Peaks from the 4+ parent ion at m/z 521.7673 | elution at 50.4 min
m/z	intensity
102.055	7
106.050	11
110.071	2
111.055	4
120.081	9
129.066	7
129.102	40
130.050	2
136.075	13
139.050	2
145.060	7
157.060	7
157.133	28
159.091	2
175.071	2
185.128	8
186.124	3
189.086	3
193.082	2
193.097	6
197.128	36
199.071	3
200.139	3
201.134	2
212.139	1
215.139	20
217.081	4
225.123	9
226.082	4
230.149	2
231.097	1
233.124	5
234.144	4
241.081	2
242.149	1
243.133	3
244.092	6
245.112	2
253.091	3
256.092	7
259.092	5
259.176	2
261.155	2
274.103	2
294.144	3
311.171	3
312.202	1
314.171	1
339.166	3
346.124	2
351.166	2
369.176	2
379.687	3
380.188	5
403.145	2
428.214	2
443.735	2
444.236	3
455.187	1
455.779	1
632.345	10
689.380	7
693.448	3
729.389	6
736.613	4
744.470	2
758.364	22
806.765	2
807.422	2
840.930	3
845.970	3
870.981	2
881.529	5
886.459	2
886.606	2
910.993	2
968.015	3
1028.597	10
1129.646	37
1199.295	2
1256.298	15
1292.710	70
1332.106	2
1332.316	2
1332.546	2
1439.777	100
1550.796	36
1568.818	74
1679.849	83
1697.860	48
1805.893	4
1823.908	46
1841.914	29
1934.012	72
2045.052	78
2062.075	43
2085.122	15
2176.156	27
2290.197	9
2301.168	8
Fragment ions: a1 102.055 | immonium H 110.071 | immonium F 120.081 | y1-H2O 129.102 | immonium Y 136.075 | int(GS) 145.060 | int(SE-CO) 189.086 | int(SE-H2O) 199.071 | a2 215.139 | int(SE) 217.081 | b2-H2O 225.123 | int(EE-CO) 231.097 | y2 234.144 | int(EE-H2O) 241.081 | int(QL) 242.149 | b2 243.133 | int(GSE-H2O) 256.092 | int(EE) 259.092 | int(GSE) 274.103 | int(SEE) 346.124 | b4-H2O 369.176 | int(GSEE) 403.145 | y6 744.470 | y7 881.529 | y8 1028.597 | y9 1129.646 | y10 1292.710 | y11 1439.777 | y12-H2O 1550.796 | y12 1568.818 | y13-H2O 1679.849 | y13 1697.860 | y15-H2O 1823.908 | y15 1841.914
Sequence: EIGSEEFYTFHRQLISK
Posterior probability: 0.99
Competing matches: none
Monoisotopic mass: 2083.0375 Da; Precursor error: +1.3 ppm; Explained intensity: 56%; Bond coverage: 10 of 16; Observed mass: 2083.040 Da; Stretches of unproven order: E1-I2, G3-S4, R12-I15, S16-K17
Probably co-isolated: AIENIQNEWKVYVKKPLDREE, charge 5, m/z 521.08; its peaks: b2 185.128 | b3 314.171 | b4 428.214 | y6 758.364 | y7 886.459

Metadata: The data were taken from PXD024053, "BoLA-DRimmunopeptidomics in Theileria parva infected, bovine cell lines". Taxonomy: Bos taurus. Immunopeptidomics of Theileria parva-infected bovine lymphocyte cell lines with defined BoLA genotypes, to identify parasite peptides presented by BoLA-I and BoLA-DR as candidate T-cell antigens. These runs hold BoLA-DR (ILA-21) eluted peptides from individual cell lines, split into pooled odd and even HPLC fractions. Protease: none.